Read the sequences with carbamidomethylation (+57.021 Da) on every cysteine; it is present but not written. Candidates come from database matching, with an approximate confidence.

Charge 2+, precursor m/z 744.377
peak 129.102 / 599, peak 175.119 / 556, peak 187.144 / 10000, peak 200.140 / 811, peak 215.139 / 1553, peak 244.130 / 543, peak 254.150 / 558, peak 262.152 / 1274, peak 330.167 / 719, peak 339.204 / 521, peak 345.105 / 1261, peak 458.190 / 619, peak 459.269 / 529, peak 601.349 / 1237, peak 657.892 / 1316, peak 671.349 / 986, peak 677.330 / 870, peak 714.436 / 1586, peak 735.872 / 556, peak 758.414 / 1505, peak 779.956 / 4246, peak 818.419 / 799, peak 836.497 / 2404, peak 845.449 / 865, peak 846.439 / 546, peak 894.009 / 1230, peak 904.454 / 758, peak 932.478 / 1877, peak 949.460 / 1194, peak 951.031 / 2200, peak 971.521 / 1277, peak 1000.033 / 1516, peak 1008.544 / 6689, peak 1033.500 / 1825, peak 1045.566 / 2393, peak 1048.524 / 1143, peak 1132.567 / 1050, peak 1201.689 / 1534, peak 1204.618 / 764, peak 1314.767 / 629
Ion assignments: {"175.119": "y1 +R", "459.269": "y5", "671.349": "y7 +PD", "818.419": "y8 +F", "949.460": "y9 +M", "1048.524": "y10 +V", "1204.618": "y12 +GV", "735.872": "precursor-NH3++"}
Likeliest peptide: WPGVVMFPDAGGVR 0.90
Modified residues: none | Molecular formula: C69H102N18O17S | Calculated monoisotopic mass: 1486.7391 Da | Explained intensity: 10% | Bonds covered: 7 of 13 | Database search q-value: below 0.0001 | Taxon: Mycobacterium tuberculosis | Measured neutral mass: 1486.739 Da
Looks chimeric with: GVSLVENLMGDAVGK (2+, m/z 744.89): b3 244.130, y7 677.330, y9 904.454, y10 1033.500, y11 1132.567

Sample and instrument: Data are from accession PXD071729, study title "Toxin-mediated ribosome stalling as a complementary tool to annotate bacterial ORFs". The sample originates from Mycobacterium tuberculosis H37Rv. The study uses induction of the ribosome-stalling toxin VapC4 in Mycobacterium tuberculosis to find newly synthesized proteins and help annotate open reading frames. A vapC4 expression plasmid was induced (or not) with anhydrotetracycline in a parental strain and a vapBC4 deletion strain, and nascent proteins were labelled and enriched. The protein sample was treated with trypsin for digestion. The instrument was Orbitrap Eclipse.